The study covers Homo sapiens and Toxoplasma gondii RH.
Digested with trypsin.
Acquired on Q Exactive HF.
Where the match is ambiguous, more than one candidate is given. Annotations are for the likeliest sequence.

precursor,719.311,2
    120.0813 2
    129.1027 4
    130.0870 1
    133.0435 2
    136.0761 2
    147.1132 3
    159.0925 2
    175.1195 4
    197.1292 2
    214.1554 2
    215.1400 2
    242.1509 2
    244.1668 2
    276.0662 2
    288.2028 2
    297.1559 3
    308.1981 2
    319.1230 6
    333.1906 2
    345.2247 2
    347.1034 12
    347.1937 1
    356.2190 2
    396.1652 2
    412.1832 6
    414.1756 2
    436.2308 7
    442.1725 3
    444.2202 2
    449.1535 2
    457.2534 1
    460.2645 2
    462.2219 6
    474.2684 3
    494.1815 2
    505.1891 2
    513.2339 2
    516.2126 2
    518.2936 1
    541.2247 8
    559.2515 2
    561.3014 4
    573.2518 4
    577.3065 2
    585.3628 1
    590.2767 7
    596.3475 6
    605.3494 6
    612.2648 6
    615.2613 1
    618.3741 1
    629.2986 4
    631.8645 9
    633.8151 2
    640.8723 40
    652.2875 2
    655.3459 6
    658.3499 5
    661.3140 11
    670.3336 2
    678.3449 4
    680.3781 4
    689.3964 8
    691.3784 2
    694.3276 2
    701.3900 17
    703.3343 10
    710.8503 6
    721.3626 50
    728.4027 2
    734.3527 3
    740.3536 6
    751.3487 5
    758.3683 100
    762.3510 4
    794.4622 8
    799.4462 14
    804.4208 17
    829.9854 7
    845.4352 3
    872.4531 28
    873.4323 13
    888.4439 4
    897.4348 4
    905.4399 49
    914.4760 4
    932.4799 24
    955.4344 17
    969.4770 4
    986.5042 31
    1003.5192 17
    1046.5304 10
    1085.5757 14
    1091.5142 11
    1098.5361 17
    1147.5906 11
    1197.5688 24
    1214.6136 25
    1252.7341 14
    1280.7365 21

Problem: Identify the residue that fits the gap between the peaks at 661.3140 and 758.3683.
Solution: The interval measures 97.0543 and matches proline (P), residue mass 97.0528.

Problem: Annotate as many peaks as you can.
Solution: y1 at 147.1132, y3 at 347.1937, y4 at 462.2219, y5 at 590.2767, y6 at 661.3140, y7 at 758.3683, y8 at 905.4399, y9 at 1091.5142, b3 at 347.1034, y1-H2O at 129.1027, y1-NH3 at 130.0870, y5-NH3 at 573.2518, y7-H2O at 740.3536, y8-H2O++ at 444.2202, PAQ internal at 297.1559, PAQD internal at 412.1832, PAQDE internal at 541.2247, PAQDEA internal at 612.2648, imm(F) at 120.0813, imm(C(cam)) at 133.0435, imm(W) at 159.0925

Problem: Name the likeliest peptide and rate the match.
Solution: ADC[Carbamidomethyl]WFPAQDEAK
ID confidence: secure, 99%
Alternatives: none in contention
Likely co-fragmented peptide: KSEALVRPAAVSAPPLASQAGASGVSTTPR, 4+, precursor 719.90. Ions: y1 at 175.1195, y4 at 474.2684, y5 at 561.3014, y8 at 804.4208, y10 at 932.4799, y11 at 1003.5192, b13 at 1280.7365